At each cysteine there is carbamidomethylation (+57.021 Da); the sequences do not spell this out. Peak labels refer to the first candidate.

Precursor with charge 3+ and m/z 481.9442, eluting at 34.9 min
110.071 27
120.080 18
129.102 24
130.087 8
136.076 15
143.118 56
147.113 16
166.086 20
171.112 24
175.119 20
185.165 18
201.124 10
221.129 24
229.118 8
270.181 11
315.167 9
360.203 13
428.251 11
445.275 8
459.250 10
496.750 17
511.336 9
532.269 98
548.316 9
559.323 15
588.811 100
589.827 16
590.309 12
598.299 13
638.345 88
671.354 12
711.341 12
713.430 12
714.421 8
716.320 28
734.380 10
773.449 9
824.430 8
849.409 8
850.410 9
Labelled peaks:
147.113,y1 +K
445.275,y4 +QGL
559.323,y5 +N
773.449,y7 +TL
511.336,b4
671.354,b5 +C
129.102,y1-18
130.087,y1-17
428.251,y4-17
Proposed sequence: QRILCTLNQGLK
Confidence in the match: 0.90
Alternative assignments: none
Molecular formula: C61H110N20O18S | Calculated monoisotopic mass: 1442.8028 Da | Precursor error: +5.5 ppm | Matched intensity: 13% | Species: Mus musculus | Stretches of unproven order: Q1-L4, T6-L7, Q9-L11

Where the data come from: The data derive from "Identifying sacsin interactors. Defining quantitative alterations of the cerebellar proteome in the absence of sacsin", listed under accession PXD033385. The study covers Homo sapiens and Mus musculus. The sample: strain: C57BL/6; material: cerebellum; genotype: wild type; extract: whole tissue lysate (8 M urea); method: Orbitrap Exploris 480. The protein sample was treated with trypsin for digestion. The fragments were produced by HCD.